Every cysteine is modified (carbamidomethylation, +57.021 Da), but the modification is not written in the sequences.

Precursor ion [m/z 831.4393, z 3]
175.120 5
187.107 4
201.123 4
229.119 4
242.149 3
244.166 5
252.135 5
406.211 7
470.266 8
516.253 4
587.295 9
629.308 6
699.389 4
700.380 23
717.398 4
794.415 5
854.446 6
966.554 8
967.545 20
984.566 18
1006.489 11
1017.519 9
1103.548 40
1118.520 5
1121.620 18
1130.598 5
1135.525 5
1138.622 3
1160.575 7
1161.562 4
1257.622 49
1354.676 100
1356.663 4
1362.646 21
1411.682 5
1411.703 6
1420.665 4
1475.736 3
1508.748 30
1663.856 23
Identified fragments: 175.120 y1 | 201.123 internal-SI | 252.135 internal-PGP | 406.211 internal-PGPPG | 516.253 b5-NH3 | 587.295 b6-NH3 | 629.308 y12++ | 699.389 b7-H2O | 700.380 b7-NH3 | 717.398 b7 | 794.415 y7 | 854.446 b9-NH3 | 966.554 b10-H2O | 967.545 b10-NH3 | 984.566 b10 | 1006.489 y9 | 1103.548 y10 | 1121.620 b12-NH3 | 1138.622 b12 | 1160.575 y11 | 1257.622 y12 | 1354.676 y13 | 1411.703 y14 | 1508.748 y15
Rank 1: QPGLHALPGLPGPPGPPDASINYAR [probable]
Mods: none | Backbone bonds with an ion: 10 of 24 | Protein's organism: Danio rerio | Order not fixed by the main ion series: Q1-L7, P8-L10, P17-D18, A19-A24

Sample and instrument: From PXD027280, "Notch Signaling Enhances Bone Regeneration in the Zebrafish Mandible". The sample originates from Danio rerio. Recorded for this sample: material: regenerating mandible tissue. Protease used: trypsin. The peptides were measured on Q Exactive HF. The peak lists were processed by MaxQuant, which moves fragments of known charge to their 1+ m/z.